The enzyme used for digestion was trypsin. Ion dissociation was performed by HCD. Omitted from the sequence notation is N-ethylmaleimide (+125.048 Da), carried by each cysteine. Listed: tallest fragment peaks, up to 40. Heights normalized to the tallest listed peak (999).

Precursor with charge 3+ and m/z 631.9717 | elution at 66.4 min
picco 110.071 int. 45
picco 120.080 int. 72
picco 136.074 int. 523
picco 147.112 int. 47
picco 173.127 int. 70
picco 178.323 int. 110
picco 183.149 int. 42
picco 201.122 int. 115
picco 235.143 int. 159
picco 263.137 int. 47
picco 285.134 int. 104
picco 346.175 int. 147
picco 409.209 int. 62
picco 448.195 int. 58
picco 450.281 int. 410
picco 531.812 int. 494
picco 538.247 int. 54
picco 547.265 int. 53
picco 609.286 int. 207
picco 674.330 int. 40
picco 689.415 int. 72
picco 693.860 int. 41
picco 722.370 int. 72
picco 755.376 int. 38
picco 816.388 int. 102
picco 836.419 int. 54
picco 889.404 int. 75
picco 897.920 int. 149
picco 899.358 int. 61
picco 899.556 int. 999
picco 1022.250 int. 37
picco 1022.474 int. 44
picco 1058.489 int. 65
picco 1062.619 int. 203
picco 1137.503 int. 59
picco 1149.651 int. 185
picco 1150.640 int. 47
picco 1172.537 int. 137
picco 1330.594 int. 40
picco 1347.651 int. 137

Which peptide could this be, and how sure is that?
VYFHPIN(deam)GENLAEFDK
Chance of being right: 0.99
Not ruled out: none close

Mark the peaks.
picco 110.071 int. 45 [imm(H)]
picco 120.080 int. 72 [imm(F)]
picco 136.074 int. 523 [imm(Y)]
picco 147.112 int. 47 [y1]
picco 173.127 int. 70 [?]
picco 178.323 int. 110 [?]
picco 183.149 int. 42 [?]
picco 201.122 int. 115 [?]
picco 235.143 int. 159 [a2]
picco 263.137 int. 47 [b2]
picco 285.134 int. 104 [int. FH]
picco 346.175 int. 147 [?]
picco 409.209 int. 62 [y3]
picco 448.195 int. 58 [int. YFH]
picco 450.281 int. 410 [?]
picco 531.812 int. 494 [?]
picco 538.247 int. 54 [y4]
picco 547.265 int. 53 [b4]
picco 609.286 int. 207 [y5]
picco 674.330 int. 40 [y12 2+]
picco 689.415 int. 72 [?]
picco 693.860 int. 41 [?]
picco 722.370 int. 72 [y6]
picco 755.376 int. 38 [?]
picco 816.388 int. 102 [y14 2+]
picco 836.419 int. 54 [y7]
picco 889.404 int. 75 [y15-NH3 2+]
picco 897.920 int. 149 [y15 2+]
picco 899.358 int. 61 [?]
picco 899.556 int. 999 [?]
picco 1022.250 int. 37 [?]
picco 1022.474 int. 44 [y9]
picco 1058.489 int. 65 [b9]
picco 1062.619 int. 203 [?]
picco 1137.503 int. 59 [y10]
picco 1149.651 int. 185 [?]
picco 1150.640 int. 47 [?]
picco 1172.537 int. 137 [b10]
picco 1330.594 int. 40 [y12-NH3]
picco 1347.651 int. 137 [y12]

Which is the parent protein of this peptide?
RHTO0S02e12970g1_1 (RHTO0S_02e12970g, A0A061ARD9, Rhodotorula toruloides), residues 346 to 361; number of other genes with the same peptide: 2.

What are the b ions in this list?
b2, b4, b9 and b10.

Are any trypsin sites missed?
The peptide contains none.

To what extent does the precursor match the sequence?
The m/z should be 631.9721 in theory, so the error is -0.6 ppm.